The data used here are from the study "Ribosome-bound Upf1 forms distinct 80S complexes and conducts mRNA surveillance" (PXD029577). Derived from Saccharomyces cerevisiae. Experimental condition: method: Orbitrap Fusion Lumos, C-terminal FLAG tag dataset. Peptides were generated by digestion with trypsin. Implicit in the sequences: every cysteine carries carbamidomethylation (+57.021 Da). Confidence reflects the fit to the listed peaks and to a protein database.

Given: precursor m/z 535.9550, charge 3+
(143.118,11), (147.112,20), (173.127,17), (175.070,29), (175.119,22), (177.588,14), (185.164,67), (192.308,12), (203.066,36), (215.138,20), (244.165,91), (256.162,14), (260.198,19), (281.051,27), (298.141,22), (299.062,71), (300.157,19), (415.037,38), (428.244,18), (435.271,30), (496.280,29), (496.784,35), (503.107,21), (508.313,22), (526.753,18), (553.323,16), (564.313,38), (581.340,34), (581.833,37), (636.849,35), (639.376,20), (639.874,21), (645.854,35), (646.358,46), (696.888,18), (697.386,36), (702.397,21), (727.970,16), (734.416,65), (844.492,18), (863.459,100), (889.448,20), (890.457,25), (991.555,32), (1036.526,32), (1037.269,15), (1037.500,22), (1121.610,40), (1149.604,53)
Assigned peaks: 175.119 [y1+], 435.271 [y3+], 564.313 [y4+], 734.416 [y6+], 863.459 [y7+], 991.555 [y8+], 496.280 [y8++], 581.340 [y10++], 645.854 [y11++], 702.397 [y12++], 203.066 [b2+], 636.849 [y11-H2O++], 298.141 [b3-H2O+], 175.070 [a2+], 300.157 [int. LEG], 496.784 [y8++ isotope], 646.358 [y11++ isotope]
Plausible peptides:
1. DSLEGLKEGLELFR 0.99
Molecular formula: C71H116N18O24; Theoretical neutral mass: 1604.8410 Da; Precursor mass error: +1.4 ppm; Explained intensity: 41%; Bond coverage: 9 of 13; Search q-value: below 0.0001; Organism: Saccharomyces cerevisiae; Residues whose order the peaks leave open: D1-S2, G5-L6, G9-L10, L12-F13